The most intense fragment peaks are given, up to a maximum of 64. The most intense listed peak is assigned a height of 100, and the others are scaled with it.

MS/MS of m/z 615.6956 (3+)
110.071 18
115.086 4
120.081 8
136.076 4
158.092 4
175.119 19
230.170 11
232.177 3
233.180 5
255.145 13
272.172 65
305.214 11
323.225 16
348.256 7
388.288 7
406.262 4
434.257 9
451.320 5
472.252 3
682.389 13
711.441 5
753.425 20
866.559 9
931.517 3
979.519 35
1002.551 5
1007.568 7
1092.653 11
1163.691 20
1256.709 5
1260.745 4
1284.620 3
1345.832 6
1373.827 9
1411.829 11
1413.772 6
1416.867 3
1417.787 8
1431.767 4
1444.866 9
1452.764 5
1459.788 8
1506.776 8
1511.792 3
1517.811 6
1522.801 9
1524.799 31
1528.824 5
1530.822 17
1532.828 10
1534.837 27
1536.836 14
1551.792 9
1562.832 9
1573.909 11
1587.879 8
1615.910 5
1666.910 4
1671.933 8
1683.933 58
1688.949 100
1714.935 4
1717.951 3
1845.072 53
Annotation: y1-17 = 158.092 | y1 = 175.119 | y2-17 = 255.145 | y2 = 272.172 | whole tag = 305.214 | a1 = 406.262 | b1 = 434.257 | y4 = 472.252 | y6 = 682.389 | y7 = 753.425 | b2 = 866.559 | y9 = 979.519 | b4 = 1092.653 | b5 = 1163.691 | b6 = 1260.745 | a7 = 1345.832 | b7 = 1373.827 | y10 = 1411.829 | a8 = 1416.867 | b8 = 1444.866 | b9 = 1573.909 | precursor = 1845.072
Proposed peptides:
#1 (+304.21)-EK(+304.21)PEAPLAEPR	0.99
Modified residues: a TMTpro tag on the N-terminus and a TMTpro tag on K2; Chemical formula: C70[13C]14H139N17[15N]4O24; Share of listed intensity explained: 41%; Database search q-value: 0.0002; Organism: Rattus norvegicus; Residues the ladder does not order: P3-E4

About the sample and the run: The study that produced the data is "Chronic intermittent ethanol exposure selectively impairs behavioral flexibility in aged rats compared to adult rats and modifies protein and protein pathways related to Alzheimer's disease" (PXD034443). The sample was taken from Rattus norvegicus. Conditions of this sample: material: hippocampus; time: young adult (8 weeks old at start); tmt mix: ethanol gavage and water gavage rats; fraction: 21. Digest: trypsin. MS used: Q Exactive HF.